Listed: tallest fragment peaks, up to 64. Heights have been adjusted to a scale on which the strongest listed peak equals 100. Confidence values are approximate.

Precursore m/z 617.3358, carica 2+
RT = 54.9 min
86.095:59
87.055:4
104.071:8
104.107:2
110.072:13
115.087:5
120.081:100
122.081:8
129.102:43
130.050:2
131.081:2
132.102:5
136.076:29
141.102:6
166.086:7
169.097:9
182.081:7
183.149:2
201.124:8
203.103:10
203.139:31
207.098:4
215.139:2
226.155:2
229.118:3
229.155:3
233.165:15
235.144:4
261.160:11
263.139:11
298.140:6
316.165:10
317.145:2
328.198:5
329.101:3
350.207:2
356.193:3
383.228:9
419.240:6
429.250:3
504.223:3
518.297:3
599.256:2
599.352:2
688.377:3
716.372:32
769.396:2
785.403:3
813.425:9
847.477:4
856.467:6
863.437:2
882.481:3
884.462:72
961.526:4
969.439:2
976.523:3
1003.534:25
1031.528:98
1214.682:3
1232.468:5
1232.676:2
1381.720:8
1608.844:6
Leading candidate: YVRPAEPAFLA
P(correct): 0.99
Modified residues: none
Elemental formula: C59H88N14O15
Mass error: +1.4 ppm
Matched intensity: 72%
Bond coverage: 6 of 10
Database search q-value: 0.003
From protein: Uncharacterized protein KIAA1143 (KIAA1143, Q96AT1)
Assignments: {"203.139": "y_2+", "350.207": "y_3+", "518.297": "y_5+", "263.139": "b_2+", "419.240": "b_3+", "716.372": "b_6+", "813.425": "b_7+", "884.462": "b_8+", "1031.528": "b_9+", "235.144": "a_2+", "688.377": "a_6+", "856.467": "a_8+", "1003.534": "a_9+", "141.102": "internal PA-CO", "169.097": "internal PA", "233.165": "internal FL-CO", "261.160": "internal FL", "298.140": "internal PAE", "316.165": "internal PAF", "429.250": "internal PAFL", "86.095": "imm(L/I)", "120.081": "imm(F)", "136.076": "imm(Y)"}

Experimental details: The study covers Homo sapiens and Human immunodeficiency virus 1. The sample: strain: CD4.221-C*12:02; material: B lymphoblastoid cells; treatment: HIV-1 NL4-3 PolV472A infection; genotype: virus Pol V472A mutant; time: 3 days post infection; extract: HLA class I peptides (W6/32 immunoprecipitation); fraction: odd fraction pool. Enzyme: none (no digestion step). Acquired on Q Exactive HF.